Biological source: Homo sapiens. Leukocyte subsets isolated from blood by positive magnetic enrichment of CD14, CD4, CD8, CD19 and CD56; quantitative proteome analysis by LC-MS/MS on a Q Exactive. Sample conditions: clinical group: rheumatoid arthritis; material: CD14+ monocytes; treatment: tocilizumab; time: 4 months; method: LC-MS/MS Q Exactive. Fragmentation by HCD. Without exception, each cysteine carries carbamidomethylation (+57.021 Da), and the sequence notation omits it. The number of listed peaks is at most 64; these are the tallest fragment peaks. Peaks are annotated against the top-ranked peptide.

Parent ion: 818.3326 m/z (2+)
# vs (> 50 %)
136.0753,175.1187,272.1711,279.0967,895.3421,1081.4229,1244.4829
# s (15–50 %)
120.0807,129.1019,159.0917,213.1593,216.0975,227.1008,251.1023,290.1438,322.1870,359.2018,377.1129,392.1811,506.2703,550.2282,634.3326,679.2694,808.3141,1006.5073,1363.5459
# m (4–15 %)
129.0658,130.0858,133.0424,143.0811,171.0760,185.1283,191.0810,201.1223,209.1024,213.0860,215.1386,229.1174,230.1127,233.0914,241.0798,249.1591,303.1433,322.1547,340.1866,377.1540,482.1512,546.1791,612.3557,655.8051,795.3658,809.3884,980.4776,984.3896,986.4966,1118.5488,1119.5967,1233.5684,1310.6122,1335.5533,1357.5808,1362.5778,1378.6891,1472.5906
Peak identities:
y1+ +R	175.1187
y2+ +D	290.1438
y4+ +ME	550.2282
y5+ +E	679.2694
y6+ +E	808.3141
y7+ +S	895.3421
y8+ +W	1081.4229
y9+ +Y	1244.4829
y10+ +I	1357.5808
y11+ +D	1472.5906
b2+ +YD	279.0967
b3+ +I	392.1811
a2+	251.1023
internal DI-CO	201.1223
internal DI	229.1174
imm Y	136.0753
imm W	159.0917
Top hit: YDIYWSEEMEDR, 99%
Modifications: none
Calculated mass: 1634.6559 Da
Precursor error: -3.2 ppm
Taxon: Homo sapiens
Order not shown by the fragments: M9-E10